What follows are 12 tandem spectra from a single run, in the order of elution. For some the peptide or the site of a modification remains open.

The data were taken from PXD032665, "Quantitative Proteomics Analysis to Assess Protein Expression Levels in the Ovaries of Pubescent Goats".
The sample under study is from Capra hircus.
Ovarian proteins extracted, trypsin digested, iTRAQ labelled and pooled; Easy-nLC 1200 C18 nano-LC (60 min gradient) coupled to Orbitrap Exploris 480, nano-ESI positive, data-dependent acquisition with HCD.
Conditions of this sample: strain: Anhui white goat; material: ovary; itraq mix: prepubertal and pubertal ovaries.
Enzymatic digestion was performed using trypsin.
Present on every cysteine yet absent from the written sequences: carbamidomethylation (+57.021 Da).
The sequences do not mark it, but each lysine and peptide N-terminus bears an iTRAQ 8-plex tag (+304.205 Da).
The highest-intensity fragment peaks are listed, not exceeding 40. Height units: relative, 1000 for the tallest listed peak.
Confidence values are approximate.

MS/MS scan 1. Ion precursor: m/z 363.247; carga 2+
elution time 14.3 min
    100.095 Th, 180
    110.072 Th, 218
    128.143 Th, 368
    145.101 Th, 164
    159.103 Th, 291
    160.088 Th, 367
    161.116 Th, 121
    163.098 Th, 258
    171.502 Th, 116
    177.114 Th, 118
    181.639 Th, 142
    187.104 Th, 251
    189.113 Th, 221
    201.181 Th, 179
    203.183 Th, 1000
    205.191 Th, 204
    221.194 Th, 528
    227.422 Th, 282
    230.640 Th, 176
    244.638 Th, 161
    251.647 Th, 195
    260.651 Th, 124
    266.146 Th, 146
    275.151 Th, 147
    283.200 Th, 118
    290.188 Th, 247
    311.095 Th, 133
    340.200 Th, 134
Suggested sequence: no peptide assigned
Precursor neutral mass: 724.479 Da

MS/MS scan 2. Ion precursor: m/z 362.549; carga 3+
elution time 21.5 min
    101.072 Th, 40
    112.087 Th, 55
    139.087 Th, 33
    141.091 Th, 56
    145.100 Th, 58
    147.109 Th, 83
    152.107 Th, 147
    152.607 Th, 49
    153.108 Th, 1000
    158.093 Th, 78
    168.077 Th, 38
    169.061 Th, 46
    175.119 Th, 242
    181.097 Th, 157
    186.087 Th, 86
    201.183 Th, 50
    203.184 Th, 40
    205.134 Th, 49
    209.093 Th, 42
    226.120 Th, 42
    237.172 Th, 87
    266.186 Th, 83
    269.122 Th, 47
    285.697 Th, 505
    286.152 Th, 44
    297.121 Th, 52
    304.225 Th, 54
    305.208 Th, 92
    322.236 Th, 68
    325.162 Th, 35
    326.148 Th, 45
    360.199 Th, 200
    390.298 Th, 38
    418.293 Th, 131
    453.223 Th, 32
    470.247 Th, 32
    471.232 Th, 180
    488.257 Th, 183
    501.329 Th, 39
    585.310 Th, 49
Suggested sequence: none found
Precursor neutral mass: 1084.625 Da

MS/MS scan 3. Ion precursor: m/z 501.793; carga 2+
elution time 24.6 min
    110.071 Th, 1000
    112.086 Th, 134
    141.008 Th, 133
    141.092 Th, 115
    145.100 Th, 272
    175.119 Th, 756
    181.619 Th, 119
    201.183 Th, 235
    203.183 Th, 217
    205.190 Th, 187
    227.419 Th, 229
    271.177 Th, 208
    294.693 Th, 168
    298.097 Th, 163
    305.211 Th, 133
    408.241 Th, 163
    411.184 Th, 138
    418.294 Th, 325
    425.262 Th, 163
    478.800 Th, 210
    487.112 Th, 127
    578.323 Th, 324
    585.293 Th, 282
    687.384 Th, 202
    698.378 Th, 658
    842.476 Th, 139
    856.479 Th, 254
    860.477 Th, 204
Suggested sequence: none found
Precursor neutral mass: 1001.571 Da

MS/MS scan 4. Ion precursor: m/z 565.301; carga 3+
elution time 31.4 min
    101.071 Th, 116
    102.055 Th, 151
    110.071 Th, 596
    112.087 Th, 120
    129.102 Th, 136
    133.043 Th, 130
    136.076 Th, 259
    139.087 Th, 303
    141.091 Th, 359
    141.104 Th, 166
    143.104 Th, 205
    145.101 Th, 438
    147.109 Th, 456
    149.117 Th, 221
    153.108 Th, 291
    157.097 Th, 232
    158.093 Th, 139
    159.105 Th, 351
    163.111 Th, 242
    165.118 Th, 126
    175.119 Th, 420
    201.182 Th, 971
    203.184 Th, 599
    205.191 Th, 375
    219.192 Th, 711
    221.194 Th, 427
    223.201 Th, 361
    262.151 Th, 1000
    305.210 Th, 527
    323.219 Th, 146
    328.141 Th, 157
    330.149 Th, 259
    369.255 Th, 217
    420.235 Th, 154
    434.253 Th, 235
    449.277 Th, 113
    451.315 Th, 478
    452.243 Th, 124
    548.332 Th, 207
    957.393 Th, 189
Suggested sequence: KCFLCDSR (0.60) or KCFICDSR (0.15)
Precursor neutral mass: 1692.881 Da
Assigned peaks (first sequence): 112.087: immonium R-NH3; 133.043: immonium C(cam); 158.093: y1-NH3; 175.119: y1; 262.151: y2; 449.277: b2 2+; 957.393: y7

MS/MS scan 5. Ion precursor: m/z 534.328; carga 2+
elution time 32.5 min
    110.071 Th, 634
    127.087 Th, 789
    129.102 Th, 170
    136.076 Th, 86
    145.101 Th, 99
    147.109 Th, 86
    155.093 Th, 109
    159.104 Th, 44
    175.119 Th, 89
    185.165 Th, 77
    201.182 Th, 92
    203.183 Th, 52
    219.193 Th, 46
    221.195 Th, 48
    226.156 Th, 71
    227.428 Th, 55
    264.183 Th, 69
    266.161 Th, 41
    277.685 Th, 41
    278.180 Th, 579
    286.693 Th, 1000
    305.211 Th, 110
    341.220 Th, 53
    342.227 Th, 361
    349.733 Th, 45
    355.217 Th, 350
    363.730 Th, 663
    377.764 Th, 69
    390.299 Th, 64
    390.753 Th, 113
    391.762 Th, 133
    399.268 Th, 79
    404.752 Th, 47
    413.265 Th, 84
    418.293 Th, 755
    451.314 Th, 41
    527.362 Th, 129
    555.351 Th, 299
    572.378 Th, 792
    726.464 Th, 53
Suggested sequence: not identified
Precursor neutral mass: 1066.641 Da

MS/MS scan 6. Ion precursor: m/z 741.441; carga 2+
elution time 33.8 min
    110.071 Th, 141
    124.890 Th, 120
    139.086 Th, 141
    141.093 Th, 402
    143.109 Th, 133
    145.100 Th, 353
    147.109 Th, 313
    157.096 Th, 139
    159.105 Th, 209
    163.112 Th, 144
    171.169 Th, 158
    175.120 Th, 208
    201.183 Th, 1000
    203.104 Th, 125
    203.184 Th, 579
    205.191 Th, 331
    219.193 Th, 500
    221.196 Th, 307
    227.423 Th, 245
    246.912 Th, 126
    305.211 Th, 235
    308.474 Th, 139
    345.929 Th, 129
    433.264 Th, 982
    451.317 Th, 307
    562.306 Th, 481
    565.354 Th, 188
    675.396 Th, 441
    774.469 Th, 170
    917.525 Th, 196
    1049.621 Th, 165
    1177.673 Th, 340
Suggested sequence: QEILENK (0.55)
Precursor neutral mass: 1480.867 Da
Assigned peaks: 305.211: whole tag; 433.264: b1; 451.317: y1; 562.306: b2; 565.354: y2; 675.396: b3; 917.525: b5; 1049.621: y6

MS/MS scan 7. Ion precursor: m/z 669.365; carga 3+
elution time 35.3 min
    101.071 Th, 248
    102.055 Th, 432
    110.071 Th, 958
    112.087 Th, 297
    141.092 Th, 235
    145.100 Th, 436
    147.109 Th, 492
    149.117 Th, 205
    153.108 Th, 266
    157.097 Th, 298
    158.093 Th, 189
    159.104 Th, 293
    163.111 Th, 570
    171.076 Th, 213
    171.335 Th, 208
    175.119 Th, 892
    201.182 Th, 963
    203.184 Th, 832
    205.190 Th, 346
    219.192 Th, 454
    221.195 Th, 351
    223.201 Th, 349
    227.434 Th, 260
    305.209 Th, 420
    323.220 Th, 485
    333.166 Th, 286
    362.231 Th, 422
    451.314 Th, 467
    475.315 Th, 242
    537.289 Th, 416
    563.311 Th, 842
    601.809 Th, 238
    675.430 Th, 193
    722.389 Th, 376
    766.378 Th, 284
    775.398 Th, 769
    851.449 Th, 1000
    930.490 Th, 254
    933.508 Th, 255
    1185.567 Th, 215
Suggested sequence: GISLEEAARPDVSTTR (0.95)
Modifications: only the fixed ones
Molecular formula: C77[13C]7H144N25[15N]O30
Precursor neutral mass: 2005.073 Da
Assigned peaks: 102.055: immonium E; 112.087: immonium R-NH3; 158.093: y1-NH3; 175.119: y1; 305.209: whole tag; 362.231: b1; 475.315: b2; 537.289: y10 2+; 563.311: y5; 601.809: y11 2+; 675.430: b4; 722.389: b11 2+; 766.378: y14 2+; 775.398: y7; 933.508: b6; 1185.567: y11-NH3

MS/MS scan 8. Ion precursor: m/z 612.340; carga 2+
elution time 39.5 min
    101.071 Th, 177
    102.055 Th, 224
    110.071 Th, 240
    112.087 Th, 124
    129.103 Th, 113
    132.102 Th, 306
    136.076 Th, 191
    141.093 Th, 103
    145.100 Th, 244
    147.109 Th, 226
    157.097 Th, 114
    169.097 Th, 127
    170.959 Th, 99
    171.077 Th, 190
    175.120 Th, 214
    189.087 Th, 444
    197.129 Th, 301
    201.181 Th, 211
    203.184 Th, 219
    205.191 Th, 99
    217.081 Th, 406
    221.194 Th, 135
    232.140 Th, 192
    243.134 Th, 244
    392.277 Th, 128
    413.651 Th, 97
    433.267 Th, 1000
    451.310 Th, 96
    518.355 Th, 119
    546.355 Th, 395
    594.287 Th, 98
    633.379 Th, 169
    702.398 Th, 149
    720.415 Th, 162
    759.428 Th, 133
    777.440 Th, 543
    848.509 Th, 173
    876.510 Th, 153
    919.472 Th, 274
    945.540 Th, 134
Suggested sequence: none found
Precursor neutral mass: 1222.665 Da

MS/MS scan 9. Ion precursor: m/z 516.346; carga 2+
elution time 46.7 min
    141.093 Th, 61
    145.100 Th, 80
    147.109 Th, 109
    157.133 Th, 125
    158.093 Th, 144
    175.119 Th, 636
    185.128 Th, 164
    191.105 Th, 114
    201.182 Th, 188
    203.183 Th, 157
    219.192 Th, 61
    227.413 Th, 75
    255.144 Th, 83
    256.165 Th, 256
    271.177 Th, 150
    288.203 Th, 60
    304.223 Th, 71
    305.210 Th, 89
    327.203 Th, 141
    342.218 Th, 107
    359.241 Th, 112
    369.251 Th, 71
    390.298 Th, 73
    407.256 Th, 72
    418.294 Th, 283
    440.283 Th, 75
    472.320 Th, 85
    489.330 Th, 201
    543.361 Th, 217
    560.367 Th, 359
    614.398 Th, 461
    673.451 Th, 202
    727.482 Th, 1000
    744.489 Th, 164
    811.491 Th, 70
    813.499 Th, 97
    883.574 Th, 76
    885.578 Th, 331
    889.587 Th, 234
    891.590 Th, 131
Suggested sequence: LAALAIR (0.45) or LAALALR (0.45)
Precursor neutral mass: 1030.677 Da
Assigned peaks (first sequence): 157.133: internal AL-CO; 158.093: y1-NH3; 175.119: y1; 185.128: internal AL; 256.165: internal AAL; 271.177: y2-NH3; 288.203: y2; 305.210: whole tag; 327.203: internal AALA; 342.218: y3-NH3; 359.241: y3; 369.251: internal ALAI; 390.298: a1; 418.294: b1; 472.320: y4; 489.330: b2; 543.361: y5; 560.367: b3; 614.398: y6; 673.451: b4; 744.489: b5

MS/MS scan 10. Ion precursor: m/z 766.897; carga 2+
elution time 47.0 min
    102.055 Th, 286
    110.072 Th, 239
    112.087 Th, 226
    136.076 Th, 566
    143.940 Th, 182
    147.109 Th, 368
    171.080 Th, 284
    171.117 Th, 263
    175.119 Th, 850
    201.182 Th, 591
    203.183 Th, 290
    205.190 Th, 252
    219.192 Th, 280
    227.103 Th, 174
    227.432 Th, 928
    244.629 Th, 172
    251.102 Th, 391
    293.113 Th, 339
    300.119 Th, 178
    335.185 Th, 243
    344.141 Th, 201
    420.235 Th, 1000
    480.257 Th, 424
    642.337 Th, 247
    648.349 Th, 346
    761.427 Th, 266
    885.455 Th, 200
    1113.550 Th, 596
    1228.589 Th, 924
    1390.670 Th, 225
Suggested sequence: DVELYEAFSR (0.75)
Precursor neutral mass: 1531.779 Da
Assigned peaks: 102.055: immonium E; 112.087: immonium R-NH3; 136.076: immonium Y; 175.119: y1; 420.235: b1; 480.257: y4; 648.349: b3; 761.427: b4; 885.455: y7; 1113.550: y9

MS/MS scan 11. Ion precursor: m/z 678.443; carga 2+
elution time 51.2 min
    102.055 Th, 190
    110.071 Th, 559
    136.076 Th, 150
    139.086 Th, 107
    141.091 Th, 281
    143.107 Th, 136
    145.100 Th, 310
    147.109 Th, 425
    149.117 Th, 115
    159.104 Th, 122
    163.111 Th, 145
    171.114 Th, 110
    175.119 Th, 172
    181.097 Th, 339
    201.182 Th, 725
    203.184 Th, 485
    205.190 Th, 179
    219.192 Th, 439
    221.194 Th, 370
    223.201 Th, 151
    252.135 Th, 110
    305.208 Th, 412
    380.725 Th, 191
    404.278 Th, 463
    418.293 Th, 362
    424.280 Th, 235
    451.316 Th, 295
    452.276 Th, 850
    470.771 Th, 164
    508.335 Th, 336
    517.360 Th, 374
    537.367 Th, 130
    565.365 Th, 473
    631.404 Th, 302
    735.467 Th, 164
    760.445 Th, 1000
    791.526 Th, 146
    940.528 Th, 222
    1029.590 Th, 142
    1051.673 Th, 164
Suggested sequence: FLIGLGK (0.80)
Precursor neutral mass: 1354.871 Da
Assigned peaks: 424.280: a1; 451.316: y1; 452.276: b1; 508.335: y2; 537.367: a2; 565.365: b2; 735.467: b4; 791.526: y5

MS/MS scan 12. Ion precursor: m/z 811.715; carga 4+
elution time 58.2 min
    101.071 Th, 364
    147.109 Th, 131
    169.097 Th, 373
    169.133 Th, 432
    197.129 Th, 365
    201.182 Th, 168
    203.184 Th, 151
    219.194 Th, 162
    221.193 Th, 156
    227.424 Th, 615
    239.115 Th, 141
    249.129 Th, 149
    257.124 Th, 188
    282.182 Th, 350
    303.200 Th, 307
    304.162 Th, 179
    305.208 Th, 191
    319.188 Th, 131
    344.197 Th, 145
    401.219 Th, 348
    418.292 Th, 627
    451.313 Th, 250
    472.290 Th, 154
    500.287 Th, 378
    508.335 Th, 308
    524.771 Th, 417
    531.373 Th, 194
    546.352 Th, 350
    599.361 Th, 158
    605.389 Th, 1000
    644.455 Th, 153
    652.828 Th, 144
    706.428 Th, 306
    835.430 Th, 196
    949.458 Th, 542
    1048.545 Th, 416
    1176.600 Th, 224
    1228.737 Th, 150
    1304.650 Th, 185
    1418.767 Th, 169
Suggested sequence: LQCENVQQLPVFGVVPAIIQTPGK (0.99)
Modifications: only the fixed ones
Molecular formula: C133[13C]14H243N37[15N]2O40S
Precursor neutral mass: 3242.831 Da
Assigned peaks: 101.071: immonium Q; 169.097: internal PA; 169.133: internal PV-CO; 197.129: internal PV; 257.124: internal QQ; 282.182: internal PAI; 303.200: y3 2+; 304.162: internal VFG; 305.208: whole tag; 344.197: internal PVF; 418.292: b1; 451.313: y1; 500.287: internal PVFGV; 508.335: y2; 546.352: b2; 605.389: y3; 706.428: y4; 835.430: b4; 949.458: b5; 1048.545: b6; 1176.600: b7; 1228.737: y9; 1304.650: b8